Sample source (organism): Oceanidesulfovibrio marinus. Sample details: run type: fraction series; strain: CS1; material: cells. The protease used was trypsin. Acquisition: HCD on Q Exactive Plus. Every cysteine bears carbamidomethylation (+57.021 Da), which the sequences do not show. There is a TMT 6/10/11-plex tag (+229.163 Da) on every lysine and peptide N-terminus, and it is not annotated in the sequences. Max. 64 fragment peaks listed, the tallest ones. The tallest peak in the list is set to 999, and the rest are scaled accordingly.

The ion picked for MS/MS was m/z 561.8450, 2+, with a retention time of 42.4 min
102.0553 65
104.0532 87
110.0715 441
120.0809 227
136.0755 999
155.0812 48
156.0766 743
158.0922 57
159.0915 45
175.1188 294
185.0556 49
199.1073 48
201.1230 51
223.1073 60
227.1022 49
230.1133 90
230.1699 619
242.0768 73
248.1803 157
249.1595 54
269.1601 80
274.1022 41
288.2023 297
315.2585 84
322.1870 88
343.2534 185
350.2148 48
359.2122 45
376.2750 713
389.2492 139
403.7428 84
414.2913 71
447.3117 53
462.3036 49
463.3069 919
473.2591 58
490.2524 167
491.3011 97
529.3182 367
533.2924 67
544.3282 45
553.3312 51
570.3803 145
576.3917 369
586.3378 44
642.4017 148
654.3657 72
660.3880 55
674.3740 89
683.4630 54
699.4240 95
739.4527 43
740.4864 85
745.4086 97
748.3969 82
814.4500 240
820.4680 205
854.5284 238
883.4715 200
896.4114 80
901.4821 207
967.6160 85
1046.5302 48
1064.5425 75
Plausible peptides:
1. ILNIGNLH [99%]
Monoisotopic mass: 1121.6760 Da
Precursor mass error: -0.5 ppm
Protein's organism: Oceanidesulfovibrio marinus
Specificity: one end was not made by the enzyme
Interpreted peaks:
102.0553 65 unassigned
104.0532 87 unassigned
110.0715 441 H immonium
120.0809 227 unassigned
136.0755 999 unassigned
155.0812 48 unassigned
156.0766 743 y1
158.0922 57 unassigned
159.0915 45 unassigned
175.1188 294 unassigned
185.0556 49 unassigned
199.1073 48 unassigned
201.1230 51 unassigned
223.1073 60 unassigned
227.1022 49 unassigned
230.1133 90 unassigned
230.1699 619 intact tag
242.0768 73 unassigned
248.1803 157 unassigned
249.1595 54 unassigned
269.1601 80 y2
274.1022 41 unassigned
288.2023 297 unassigned
315.2585 84 a1
322.1870 88 unassigned
343.2534 185 b1
350.2148 48 unassigned
359.2122 45 unassigned
376.2750 713 unassigned
389.2492 139 unassigned
403.7428 84 unassigned
414.2913 71 unassigned
447.3117 53 unassigned
462.3036 49 unassigned
463.3069 919 unassigned
473.2591 58 unassigned
490.2524 167 unassigned
491.3011 97 unassigned
529.3182 367 unassigned
533.2924 67 unassigned
544.3282 45 unassigned
553.3312 51 parent-NH3++
570.3803 145 b3
576.3917 369 unassigned
586.3378 44 unassigned
642.4017 148 unassigned
654.3657 72 unassigned
660.3880 55 unassigned
674.3740 89 unassigned
683.4630 54 b4
699.4240 95 unassigned
739.4527 43 unassigned
740.4864 85 b5
745.4086 97 unassigned
748.3969 82 unassigned
814.4500 240 unassigned
820.4680 205 unassigned
854.5284 238 b6
883.4715 200 unassigned
896.4114 80 unassigned
901.4821 207 unassigned
967.6160 85 b7
1046.5302 48 unassigned
1064.5425 75 unassigned